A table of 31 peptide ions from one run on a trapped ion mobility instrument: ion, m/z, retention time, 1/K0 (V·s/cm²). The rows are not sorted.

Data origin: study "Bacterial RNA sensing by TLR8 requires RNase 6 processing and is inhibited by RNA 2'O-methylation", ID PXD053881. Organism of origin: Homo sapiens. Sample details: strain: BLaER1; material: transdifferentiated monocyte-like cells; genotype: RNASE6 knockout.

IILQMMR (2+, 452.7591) RT 51.4 min; 1/K0 = 0.804
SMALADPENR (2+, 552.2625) RT 23.5 min; 1/K0 = 0.849
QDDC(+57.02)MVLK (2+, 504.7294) RT 20.7 min; 1/K0 = 0.861
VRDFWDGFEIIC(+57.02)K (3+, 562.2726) RT 80.2 min; 1/K0 = 0.825
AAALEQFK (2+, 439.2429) RT 23.2 min; 1/K0 = 0.779
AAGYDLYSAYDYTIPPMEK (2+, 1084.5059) RT 78.2 min; 1/K0 = 1.195
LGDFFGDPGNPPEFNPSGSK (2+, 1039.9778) RT 74.7 min; 1/K0 = 1.172
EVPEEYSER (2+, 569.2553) RT 14.1 min; 1/K0 = 0.870
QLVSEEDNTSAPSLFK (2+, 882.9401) RT 58.2 min; 1/K0 = 1.074
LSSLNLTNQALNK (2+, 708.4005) RT 47.9 min; 1/K0 = 0.988
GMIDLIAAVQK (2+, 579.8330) RT 76.7 min; 1/K0 = 0.934
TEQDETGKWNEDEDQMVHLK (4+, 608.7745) RT 43.3 min; 1/K0 = 0.893
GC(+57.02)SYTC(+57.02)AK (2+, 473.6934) RT 4.4 min; 1/K0 = 0.805
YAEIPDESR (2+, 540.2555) RT 21.1 min; 1/K0 = 0.853
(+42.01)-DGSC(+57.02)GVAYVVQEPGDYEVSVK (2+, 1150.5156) RT 71.5 min; 1/K0 = 1.224
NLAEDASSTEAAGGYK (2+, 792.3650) RT 29.6 min; 1/K0 = 1.015
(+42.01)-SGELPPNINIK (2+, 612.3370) RT 64.6 min; 1/K0 = 0.917
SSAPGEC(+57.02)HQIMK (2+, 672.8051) RT 8.5 min; 1/K0 = 0.949
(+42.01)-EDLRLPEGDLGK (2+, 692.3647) RT 53.6 min; 1/K0 = 0.978
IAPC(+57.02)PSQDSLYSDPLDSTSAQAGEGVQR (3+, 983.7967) RT 64.6 min; 1/K0 = 1.041
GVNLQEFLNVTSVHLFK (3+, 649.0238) RT 88.5 min; 1/K0 = 0.914
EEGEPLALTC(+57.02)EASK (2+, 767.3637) RT 40.4 min; 1/K0 = 0.991
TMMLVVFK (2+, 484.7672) RT 70.0 min; 1/K0 = 0.824
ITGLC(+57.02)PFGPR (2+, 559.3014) RT 52.3 min; 1/K0 = 0.879
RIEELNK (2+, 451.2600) RT 6.9 min; 1/K0 = 0.805
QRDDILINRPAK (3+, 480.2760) RT 14.4 min; 1/K0 = 0.790
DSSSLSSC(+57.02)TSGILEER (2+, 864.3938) RT 53.5 min; 1/K0 = 1.073
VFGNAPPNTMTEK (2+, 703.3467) RT 29.4 min; 1/K0 = 0.964
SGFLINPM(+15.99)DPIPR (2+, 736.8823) RT 72.4 min; 1/K0 = 1.005
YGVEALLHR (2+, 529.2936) RT 44.6 min; 1/K0 = 0.866
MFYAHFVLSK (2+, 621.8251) RT 57.0 min; 1/K0 = 0.953